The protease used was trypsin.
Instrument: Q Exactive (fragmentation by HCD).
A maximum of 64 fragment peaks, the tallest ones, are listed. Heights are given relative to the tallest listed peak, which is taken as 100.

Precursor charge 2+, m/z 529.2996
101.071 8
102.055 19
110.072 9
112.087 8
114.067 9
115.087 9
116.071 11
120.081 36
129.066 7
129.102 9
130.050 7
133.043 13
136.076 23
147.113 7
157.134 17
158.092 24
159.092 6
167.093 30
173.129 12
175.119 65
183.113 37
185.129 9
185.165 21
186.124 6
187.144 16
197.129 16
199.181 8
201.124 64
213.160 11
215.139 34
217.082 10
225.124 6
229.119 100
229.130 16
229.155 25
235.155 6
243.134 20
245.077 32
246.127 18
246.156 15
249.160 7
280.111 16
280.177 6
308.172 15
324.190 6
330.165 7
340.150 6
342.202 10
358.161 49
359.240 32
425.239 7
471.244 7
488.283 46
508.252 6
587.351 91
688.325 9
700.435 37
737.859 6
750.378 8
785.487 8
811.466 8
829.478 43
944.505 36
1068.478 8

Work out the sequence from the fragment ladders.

A neutral mass of 1056.585 Da follows from the precursor at m/z 529.2996 with charge 2+.

y ions read from the C-terminal end; the starting point is water plus a proton (19.018):
y1 175.119: +156.101 = R
y2 246.156: +71.037 = A
y3 359.240: +113.084 = L/I
y4 488.283: +129.043 = E
y5 587.351: +99.068 = V
y6 700.435: +113.084 = L/I
y7 829.478: +129.043 = E
y8 944.505: +115.027 = D
Mass difference, last y ion to MH+: 113.09 = L/I

b ions, from the N-terminus, starting at a proton (1.007):
b2 229.119: +228.112 = a gap that may be D + L/I, or E + V, or M + P (this step gives no order)
b3 358.161: +129.042 = E
b4 471.244: +113.083 = L/I

The assignment is LDEIVELAR, and calculation gives its mass as 1056.582 Da. The steps do not tell L from I, so the letters chosen there are not shown by the ladders.

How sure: 0.99
Identified fragments: imm E at 102.055; imm R-NH3 at 112.087; int(LA-CO) at 157.134; y1-NH3 at 158.092; y1 at 175.119; int(LA) at 185.129; int(IV-CO) at 185.165; a2 at 201.124; int(IV) at 213.160; int(EI-CO) at 215.139; int(DE-CO) at 217.082; int(EI-H2O) at 225.124; b2 at 229.119; y2-NH3 at 229.130; int(EI) at 243.134; int(DE) at 245.077; y2 at 246.156; int(EIV-H2O) at 324.190; a3 at 330.165; b3-H2O at 340.150; int(EIV) at 342.202; b3 at 358.161; y3 at 359.240; b4 at 471.244; y4 at 488.283; y5 at 587.351; y6 at 700.435; y7-H2O at 811.466; y7 at 829.478; y8 at 944.505